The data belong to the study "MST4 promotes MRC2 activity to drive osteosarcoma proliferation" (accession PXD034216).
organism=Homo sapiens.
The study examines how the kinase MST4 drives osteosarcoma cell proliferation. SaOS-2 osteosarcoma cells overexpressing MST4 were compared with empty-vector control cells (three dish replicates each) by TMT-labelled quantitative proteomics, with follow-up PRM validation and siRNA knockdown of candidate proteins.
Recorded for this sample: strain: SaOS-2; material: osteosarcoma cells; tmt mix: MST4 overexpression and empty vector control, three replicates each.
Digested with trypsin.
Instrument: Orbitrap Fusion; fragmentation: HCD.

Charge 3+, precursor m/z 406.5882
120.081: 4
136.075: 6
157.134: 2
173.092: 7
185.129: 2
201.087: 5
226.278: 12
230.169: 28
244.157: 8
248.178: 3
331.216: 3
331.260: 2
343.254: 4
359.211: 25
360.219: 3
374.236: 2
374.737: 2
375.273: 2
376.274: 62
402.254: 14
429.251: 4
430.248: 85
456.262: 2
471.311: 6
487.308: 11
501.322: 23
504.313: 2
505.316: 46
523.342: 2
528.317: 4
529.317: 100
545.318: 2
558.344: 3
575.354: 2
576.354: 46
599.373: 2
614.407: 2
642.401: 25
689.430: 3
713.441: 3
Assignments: 376.274 -> y1+ +K[TMT6plex], 505.316 -> y2+ +E, 576.354 -> y3+ +A, 689.430 -> y4+ +L, 359.211 -> b1+ +[TMT6plex]-E, 430.248 -> b2+ +A, 529.317 -> b3+ +V, 642.401 -> b4+ +L, 713.441 -> b5+ +A, 487.308 -> y2-H2O+, 244.157 -> y2-H2O++, 558.344 -> y3-H2O+, 331.216 -> a1+, 402.254 -> a2+, 501.322 -> a3+, 614.407 -> a4+, 157.134 -> int(LA-CO), 173.092 -> int(AE-CO), 185.129 -> int(LA), 201.087 -> int(AE), 230.169 -> tag ion
Suggested sequence: [TMT6plex]-EAVLAEK[TMT6plex] (prob. 99%)
Mods: a TMT 6/10/11-plex tag on the N-terminus and a TMT 6/10/11-plex tag on K7; Calculated monoisotopic mass: 1216.7433 Da; Precursor error: -0.4 ppm; Bonds covered: 6 of 6; Source protein: Pre-rRNA-processing protein TSR1 homolog (TSR1, Q2NL82); Neutral mass: 1216.743 Da; Order not fixed by the main ion series: none